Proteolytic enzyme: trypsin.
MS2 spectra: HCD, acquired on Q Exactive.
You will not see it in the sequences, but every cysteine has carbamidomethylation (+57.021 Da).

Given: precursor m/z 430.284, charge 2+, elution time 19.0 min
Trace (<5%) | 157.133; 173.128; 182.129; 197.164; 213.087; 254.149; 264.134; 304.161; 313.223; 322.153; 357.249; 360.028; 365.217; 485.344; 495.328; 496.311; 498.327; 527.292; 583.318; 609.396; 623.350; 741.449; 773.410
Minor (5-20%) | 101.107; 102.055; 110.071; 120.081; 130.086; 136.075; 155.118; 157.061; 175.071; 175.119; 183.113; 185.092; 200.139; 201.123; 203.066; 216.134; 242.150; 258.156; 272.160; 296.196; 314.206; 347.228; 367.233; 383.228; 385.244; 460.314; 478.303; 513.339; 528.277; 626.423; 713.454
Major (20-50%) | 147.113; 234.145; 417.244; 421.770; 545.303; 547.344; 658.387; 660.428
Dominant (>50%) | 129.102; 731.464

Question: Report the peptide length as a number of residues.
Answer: The peptide is 8 residues long.

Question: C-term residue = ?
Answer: K, lysine.

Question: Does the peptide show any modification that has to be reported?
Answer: No reportable modification.

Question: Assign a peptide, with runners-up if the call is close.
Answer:
1. KAISLLSK (near certain)

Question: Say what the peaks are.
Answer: 129.102 y1-H2O, 731.464 y7, 660.428 y6, 234.145 y2, 547.344 y5, 421.770 precursor-NH3 2+, 147.113 y1, 130.086 y1-NH3, 347.228 y3, 296.196 b3-NH3, 385.244 int. AISL, 513.339 b5, 183.113 b2-NH3, 201.123 int. IS, 216.134 y2-H2O, 314.206 int. ISL, 626.423 b6, 272.160 int. AIS, 713.454 b7, 460.314 y4, 383.228 b4-NH3, 200.139 b2, 101.107 a1, 313.223 b3, 254.149 int. AIS-H2O, 495.328 b5-H2O, 496.311 b5-NH3, 173.128 int. IS-CO, 182.129 b2-H2O, 609.396 b6-NH3, 485.344 a5

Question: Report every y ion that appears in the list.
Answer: y1, y2, y3, y4, y5, y6 and y7.